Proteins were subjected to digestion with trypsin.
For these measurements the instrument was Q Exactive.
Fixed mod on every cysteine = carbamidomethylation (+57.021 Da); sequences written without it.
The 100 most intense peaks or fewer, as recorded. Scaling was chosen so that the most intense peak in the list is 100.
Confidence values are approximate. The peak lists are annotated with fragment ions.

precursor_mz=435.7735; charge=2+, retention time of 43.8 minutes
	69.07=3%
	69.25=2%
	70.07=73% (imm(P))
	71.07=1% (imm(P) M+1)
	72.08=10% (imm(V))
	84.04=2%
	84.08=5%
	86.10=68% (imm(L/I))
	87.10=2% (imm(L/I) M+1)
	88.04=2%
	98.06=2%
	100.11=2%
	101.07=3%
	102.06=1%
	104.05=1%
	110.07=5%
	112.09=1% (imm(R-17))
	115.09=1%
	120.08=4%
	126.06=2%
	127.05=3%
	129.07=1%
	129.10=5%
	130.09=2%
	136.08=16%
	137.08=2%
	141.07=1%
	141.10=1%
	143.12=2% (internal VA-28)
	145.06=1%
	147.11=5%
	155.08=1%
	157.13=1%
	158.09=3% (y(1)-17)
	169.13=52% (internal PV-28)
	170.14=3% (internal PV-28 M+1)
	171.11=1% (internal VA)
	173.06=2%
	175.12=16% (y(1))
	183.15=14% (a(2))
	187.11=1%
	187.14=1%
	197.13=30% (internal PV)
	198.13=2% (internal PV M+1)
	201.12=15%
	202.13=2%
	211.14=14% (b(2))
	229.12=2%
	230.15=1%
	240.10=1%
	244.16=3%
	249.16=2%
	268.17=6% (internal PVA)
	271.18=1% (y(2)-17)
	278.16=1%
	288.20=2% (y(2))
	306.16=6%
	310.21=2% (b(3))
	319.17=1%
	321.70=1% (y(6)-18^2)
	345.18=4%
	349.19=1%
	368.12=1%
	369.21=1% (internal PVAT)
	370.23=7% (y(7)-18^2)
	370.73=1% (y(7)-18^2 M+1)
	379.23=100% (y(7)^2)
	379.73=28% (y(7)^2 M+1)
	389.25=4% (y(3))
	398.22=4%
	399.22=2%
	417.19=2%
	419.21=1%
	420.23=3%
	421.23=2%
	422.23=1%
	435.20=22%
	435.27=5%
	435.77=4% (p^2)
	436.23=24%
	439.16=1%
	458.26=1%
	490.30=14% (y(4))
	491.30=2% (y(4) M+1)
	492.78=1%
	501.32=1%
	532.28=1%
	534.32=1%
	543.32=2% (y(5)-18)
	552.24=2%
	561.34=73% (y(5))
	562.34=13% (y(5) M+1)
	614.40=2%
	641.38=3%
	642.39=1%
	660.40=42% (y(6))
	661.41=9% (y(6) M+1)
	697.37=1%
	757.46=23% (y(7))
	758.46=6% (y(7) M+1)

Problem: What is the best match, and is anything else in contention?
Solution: IPVATTLR
Chance of being right: 99%
Not ruled out: n/a